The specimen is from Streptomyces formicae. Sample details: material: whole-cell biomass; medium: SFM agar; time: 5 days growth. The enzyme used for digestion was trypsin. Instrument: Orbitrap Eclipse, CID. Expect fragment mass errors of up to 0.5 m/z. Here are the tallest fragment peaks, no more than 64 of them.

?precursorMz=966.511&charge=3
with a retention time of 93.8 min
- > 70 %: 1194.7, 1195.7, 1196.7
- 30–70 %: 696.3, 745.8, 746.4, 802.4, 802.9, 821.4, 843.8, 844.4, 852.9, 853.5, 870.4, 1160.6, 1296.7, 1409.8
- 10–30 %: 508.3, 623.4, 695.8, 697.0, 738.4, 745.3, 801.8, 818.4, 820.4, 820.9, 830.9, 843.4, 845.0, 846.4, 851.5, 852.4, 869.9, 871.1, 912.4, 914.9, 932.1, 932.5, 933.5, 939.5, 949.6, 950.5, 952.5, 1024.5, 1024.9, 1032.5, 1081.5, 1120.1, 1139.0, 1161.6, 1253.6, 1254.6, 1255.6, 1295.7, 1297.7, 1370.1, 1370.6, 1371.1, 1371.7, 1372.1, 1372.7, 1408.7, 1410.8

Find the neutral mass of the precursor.
2896.511 Da; that is (m/z − 1.00728) times 3.

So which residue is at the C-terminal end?
Lysine, written K.

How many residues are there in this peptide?
Peptide length = 21 residues.

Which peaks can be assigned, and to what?
y_2 (508.3); y_3 (623.4); b_10^2 (695.8); y_4 (738.4); b_11^2 (745.8); b_12^2 (802.4); b_5 (821.4); y_5 (851.5); b_13^2 (852.9); y_6-18 (932.5); y_6-17 or b_6-17 (933.5); y_6 (950.5); b_16^2 (1024.5); y_8 (1194.7); b_19^2 (1195.7); b_9 (1253.6); y_9 (1295.7); b_10-18 (1372.7); y_10 (1408.7)

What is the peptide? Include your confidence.
[+304.2071]-TNADDEVGFHVLTPFVLDDGK[+304.2071], firm, 99%

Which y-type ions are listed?
y2, y3, y4, y5, y6, y8, y9 and y10.